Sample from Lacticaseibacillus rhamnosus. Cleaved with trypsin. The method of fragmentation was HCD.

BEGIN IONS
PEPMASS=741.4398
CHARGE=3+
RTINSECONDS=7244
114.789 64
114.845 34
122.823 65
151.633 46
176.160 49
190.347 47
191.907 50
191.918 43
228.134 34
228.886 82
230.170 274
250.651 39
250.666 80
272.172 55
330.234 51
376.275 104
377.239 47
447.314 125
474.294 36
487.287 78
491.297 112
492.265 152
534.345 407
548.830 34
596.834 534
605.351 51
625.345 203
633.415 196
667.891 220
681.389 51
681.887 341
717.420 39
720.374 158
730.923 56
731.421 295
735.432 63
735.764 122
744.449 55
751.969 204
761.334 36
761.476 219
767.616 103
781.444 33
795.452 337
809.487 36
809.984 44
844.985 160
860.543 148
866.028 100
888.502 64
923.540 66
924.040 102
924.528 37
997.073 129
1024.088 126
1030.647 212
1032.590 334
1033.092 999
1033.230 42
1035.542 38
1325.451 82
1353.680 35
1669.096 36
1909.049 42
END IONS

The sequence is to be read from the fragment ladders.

The precursor has m/z 741.4398 and charge 3+, which gives a neutral mass of 2221.298 Da.

y-ion series, C-terminus onward, starting at 19.018 (water plus a proton):
y1 376.275: +357.257 = K(+229.16)
y2 447.314: +71.039 = A
y3 534.345: +87.031 = S
y4 633.415: +99.070 = V
y5 761.476: +128.061 = Q
y6 860.543: +99.067 = V
y8 1030.647: +170.104 = possibly A + V, or G + L/I
Between the last y ion and the whole peptide (MH+): 1191.66 = an open gap

The b-ion series, read from the N-terminus, with a start of 1.007 (one proton):
b1 377.239: +376.232 = F with the terminal +229.16
b2 492.265: +115.026 = D
b3 605.351: +113.086 = L/I
b4 720.374: +115.023 = D

From b 720.374, y 1030.647 and the neutral mass: 472.29 = possibly D + K(+229.16)

Together the steps give (tmt)-FDLD{472.29}{170.104}VQVSAK(tmt), with each open stretch written as its mass. L stands for leucine or isoleucine, which have the same mass.

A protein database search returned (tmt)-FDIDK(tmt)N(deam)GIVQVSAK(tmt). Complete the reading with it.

The gap of 472.29 is K(tmt)N(deam), calculated 472.285.
The gap of 170.104 is GI, calculated 170.106.
Peptide mass: 2221.293 Da (calculated).

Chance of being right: 99%
Labelled peaks:
  376.275 y1
  447.314 y2
  534.345 y3
  633.415 y4
  761.476 y5
  860.543 y6
  1030.647 y8
  751.969 y10^2
  809.487 y11^2
  866.028 y12^2
  923.540 y13^2
  377.239 b1
  492.265 b2
  605.351 b3
  720.374 b4
  596.834 b6^2
  625.345 b7^2
  681.887 b8^2
  731.421 b9^2
  795.452 b10^2
  844.985 b11^2
  888.502 b12^2
  744.449 y5-NH3
  735.432 precursor-H2O^3
  735.764 precursor-NH3^3
  228.134 int(VQ)
  230.170 intact tag
  809.984 y11^2 13C
  924.040 y13^2 13C